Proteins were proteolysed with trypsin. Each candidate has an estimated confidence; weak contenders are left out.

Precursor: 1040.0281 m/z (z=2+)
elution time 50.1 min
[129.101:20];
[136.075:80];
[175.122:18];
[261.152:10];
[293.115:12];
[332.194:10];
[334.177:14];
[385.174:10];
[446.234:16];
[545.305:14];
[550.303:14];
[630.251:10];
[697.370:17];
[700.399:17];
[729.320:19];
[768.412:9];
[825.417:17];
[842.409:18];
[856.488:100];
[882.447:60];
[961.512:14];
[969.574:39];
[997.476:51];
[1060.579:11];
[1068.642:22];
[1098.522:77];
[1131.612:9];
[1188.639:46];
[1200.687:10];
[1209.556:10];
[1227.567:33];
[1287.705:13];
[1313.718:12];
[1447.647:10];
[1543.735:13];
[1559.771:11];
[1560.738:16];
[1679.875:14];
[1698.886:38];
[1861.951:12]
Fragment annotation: y6+ 700.399, y8+ 961.512, y9+ 1060.579, y10+ 1131.612, y11+ 1188.639, y12+ 1287.705, imm Y 136.075
Peptide: YINEGNTVGAVNFPEVSLR, probability 0.90
Modified residues: none; Calculated mass: 2078.0433 Da; Precursor error: -0.8 ppm; Share of listed intensity explained: 20%; Residues the ladder does not order: Y1-T7, N12-F13, P14-R19
Likely co-fragmented peptide: TDYPGTENMVIPTIVNAGGK, charge 2, m/z 1039.02; its peaks: y4+ 332.194, y5+ 446.234, y6+ 545.305, y9+ 856.488, y10+ 969.574, y11+ 1068.642, y13+ 1313.718